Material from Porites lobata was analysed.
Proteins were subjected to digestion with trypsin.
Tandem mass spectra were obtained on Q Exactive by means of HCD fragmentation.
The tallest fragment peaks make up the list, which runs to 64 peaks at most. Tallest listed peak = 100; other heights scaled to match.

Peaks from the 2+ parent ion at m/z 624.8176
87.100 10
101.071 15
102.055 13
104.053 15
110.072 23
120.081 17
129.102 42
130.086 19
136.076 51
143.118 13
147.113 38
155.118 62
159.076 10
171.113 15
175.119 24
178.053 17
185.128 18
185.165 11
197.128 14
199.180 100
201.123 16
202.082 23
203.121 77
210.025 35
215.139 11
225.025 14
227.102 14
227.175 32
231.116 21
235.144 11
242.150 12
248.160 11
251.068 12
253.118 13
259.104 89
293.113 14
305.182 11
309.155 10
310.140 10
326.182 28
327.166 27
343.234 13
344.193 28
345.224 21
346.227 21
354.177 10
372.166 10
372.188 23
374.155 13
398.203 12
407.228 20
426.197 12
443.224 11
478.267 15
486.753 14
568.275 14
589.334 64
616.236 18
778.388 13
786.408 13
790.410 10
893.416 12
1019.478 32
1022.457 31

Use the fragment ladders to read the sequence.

Neutral mass 1247.621 Da (precursor m/z 624.8176, 2+).

We read the y series from the C-terminus, starting from water plus a proton (19.018):
y1 147.113: +128.095 = K
y3 407.228: +260.115 = possibly L/I + M(+15.99), or P + Y (order not shown)
y4 478.267: +71.039 = A
y6 778.388: +300.121 = possibly H + Y, or N + W (order not shown)
y7 893.416: +115.028 = D
y8 1022.457: +129.041 = E
MH+ minus the last y ion: 226.17 = a mass that would fit L/I + L/I

These singly charged ions give only part of the sequence: <gap 226.17>ED<gap 300.121>A<gap 260.115>K.

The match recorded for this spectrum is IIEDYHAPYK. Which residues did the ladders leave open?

The gap of 226.17 is II, calculated 226.168.
The gap of 300.121 is YH, calculated 300.122.
The gap of 260.115 is PY, calculated 260.116.
Total: 1247.619 Da calculated, 1247.621 Da from the precursor.

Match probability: 0.99
Fragment matches: immonium E at 102.055; immonium H at 110.072; y1-H2O at 129.102; y1-NH3 at 130.086; immonium Y at 136.076; y1 at 147.113; a2 at 199.180; b2 at 227.175; int YHA at 372.166; y3 at 407.228; y4 at 478.267; y9^2 at 568.275; y6 at 778.388; y7 at 893.416; y8 at 1022.457